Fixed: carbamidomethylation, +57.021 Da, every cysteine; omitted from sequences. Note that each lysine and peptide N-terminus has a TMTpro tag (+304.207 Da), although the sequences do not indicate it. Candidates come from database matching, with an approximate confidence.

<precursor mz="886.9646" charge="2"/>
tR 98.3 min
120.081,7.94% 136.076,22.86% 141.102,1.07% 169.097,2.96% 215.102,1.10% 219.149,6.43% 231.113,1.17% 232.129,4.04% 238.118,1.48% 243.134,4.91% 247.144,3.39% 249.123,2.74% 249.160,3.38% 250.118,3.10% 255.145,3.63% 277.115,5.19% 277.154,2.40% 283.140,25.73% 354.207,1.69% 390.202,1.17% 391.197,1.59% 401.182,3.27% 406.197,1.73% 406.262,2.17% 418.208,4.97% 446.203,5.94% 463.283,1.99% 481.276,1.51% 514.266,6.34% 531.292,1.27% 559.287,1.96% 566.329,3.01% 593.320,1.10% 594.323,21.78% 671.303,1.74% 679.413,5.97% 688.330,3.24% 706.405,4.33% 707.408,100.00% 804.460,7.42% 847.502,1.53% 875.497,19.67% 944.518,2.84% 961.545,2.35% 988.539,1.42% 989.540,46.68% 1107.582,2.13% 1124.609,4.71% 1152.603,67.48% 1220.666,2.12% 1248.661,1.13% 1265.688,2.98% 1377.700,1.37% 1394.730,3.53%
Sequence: TGMLPANYIEFVN (prob. 99%)
Mods: only the fixed ones | Explained intensity: 88% | Bonds covered: 11 of 12 | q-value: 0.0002 | Precursor neutral mass: 1771.915 Da
Assigned peaks: F immonium (120.081), Y immonium (136.076), int PA-CO (141.102), int PA (169.097), y2-NH3 (215.102), int FV-CO (219.149), y2 (232.129), int IE (243.134), int FV (247.144), int YI-CO (249.160), int YI (277.154), int PAN (283.140), int IEF (390.202), int NYI (391.197), int YIE (406.197), b1 (406.262), int PANY (446.203), b2 (463.283), int PANYI (559.287), a3 (566.329), b3 (594.323), a4 (679.413), int PANYIE (688.330), b4 (707.408), b5 (804.460), a6 (847.502), b6 (875.497), a7 (961.545), b7 (989.540), a8 (1124.609), b8 (1152.603), b9-NH3 (1248.661), b9 (1265.688), b10-NH3 (1377.700), b10 (1394.730)

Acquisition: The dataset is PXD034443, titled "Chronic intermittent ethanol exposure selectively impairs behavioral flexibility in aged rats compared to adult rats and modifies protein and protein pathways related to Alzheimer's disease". Taxon: Rattus norvegicus. Sample details: material: hippocampus; time: aged (70 weeks old at start); tmt mix: ethanol gavage and water gavage rats; fraction: 17. The proteins underwent trypsin digestion. MS used: Q Exactive HF.